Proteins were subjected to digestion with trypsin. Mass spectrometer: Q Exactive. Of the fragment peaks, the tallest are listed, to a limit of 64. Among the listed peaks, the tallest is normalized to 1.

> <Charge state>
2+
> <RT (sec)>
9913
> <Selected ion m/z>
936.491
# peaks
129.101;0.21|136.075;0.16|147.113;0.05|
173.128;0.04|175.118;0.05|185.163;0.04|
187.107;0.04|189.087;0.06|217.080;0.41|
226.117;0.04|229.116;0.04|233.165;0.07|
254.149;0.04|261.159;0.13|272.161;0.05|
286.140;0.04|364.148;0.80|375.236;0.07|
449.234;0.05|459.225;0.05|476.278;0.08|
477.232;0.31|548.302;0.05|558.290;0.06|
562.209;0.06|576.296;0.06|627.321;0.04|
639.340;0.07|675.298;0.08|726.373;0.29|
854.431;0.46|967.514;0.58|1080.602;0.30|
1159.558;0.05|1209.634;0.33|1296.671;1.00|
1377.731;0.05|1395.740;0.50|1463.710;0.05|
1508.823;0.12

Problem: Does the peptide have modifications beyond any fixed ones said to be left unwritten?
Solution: No, none to report.

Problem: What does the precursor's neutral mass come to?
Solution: Evaluating 2 × (m/z − 1.00728) gives 1870.967 Da.

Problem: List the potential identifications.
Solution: SEFLVSEIIQSYTSLR
Match probability: 0.99

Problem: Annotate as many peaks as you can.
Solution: 1296.671 -> y11, 364.148 -> b3, 967.514 -> y8, 1395.740 -> y12, 854.431 -> y7, 217.080 -> b2, 1209.634 -> y10, 477.232 -> b4, 1080.602 -> y9, 726.373 -> y6, 136.075 -> imm. Y, 261.159 -> internal-FL, 1508.823 -> y13, 476.278 -> y4, 639.340 -> y5, 233.165 -> internal-FL-CO, 375.236 -> y3, 189.087 -> a2, 576.296 -> b5, 558.290 -> b5-H2O, 1377.731 -> y12-H2O, 449.234 -> a4, 175.118 -> y1, 459.225 -> b4-H2O, 548.302 -> a5, 187.107 -> internal-VS